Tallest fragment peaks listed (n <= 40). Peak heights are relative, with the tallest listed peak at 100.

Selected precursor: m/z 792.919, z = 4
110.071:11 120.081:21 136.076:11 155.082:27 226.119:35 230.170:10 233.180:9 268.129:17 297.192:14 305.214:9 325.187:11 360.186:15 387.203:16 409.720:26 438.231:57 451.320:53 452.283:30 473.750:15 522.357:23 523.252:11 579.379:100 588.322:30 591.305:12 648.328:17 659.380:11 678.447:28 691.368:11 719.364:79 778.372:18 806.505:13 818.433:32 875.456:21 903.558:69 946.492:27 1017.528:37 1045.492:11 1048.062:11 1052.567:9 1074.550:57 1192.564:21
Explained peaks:
m/z 451.320: y1 +K(+304.21)
m/z 522.357: y2 +A
m/z 579.379: y3 +G
m/z 678.447: y4 +V
m/z 806.505: y6 +GA
m/z 903.558: y7 +P
m/z 452.283: y7²⁺
m/z 659.380: y11²⁺
m/z 1048.062: y20²⁺
m/z 591.305: b3 +(+304.21)-GND
m/z 648.328: b4 +G
m/z 719.364: b5 +A
m/z 818.433: b6 +V
m/z 875.456: b7 +G
m/z 946.492: b8 +A
m/z 1017.528: b9 +A
m/z 1074.550: b10 +G
m/z 691.368: a5
m/z 155.082: GP internal
m/z 226.119: AGP internal
m/z 268.129: GPP(+15.99) internal
m/z 325.187: PGAV internal
m/z 523.252: PP(+15.99)GPTG internal
m/z 120.081: F immonium
m/z 305.214: cleaved tag
Sequence: (+304.21)-GNDGAVGAAGPP(+15.99)GPTGPTGPP(+15.99)GFPGAVGAK(+304.21) (low)
Measured neutral mass: 3167.647 Da

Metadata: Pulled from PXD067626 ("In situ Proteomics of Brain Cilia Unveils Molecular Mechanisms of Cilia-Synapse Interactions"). The sample derives from Mus musculus. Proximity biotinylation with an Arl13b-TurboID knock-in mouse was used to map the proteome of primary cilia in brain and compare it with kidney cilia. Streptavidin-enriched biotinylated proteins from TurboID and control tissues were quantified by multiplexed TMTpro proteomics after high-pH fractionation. Conditions of this sample: extract: streptavidin-enriched biotinylated proteins; fraction: fraction 6. Peptides were generated by digestion with trypsin. Ion dissociation was performed by HCD.